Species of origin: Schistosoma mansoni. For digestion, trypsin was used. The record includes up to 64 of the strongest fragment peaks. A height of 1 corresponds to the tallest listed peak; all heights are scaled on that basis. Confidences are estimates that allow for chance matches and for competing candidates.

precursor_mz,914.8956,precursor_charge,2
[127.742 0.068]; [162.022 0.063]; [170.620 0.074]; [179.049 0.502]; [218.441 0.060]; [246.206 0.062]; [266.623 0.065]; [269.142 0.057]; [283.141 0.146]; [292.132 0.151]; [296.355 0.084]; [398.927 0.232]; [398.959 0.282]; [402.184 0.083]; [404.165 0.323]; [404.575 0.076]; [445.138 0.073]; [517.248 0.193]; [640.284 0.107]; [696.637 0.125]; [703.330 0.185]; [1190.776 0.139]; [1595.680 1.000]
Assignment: C(pyrocam)FLIWC(cam)TPGQYQLC(cam), probability 40%
Neutral mass: 1827.777 Da
Annotated peaks: 179.049 y1 | 404.165 b3 | 517.248 b4 | 703.330 b5 | 292.132 y2 | 283.141 internal-PGQ | 402.184 y3-H2O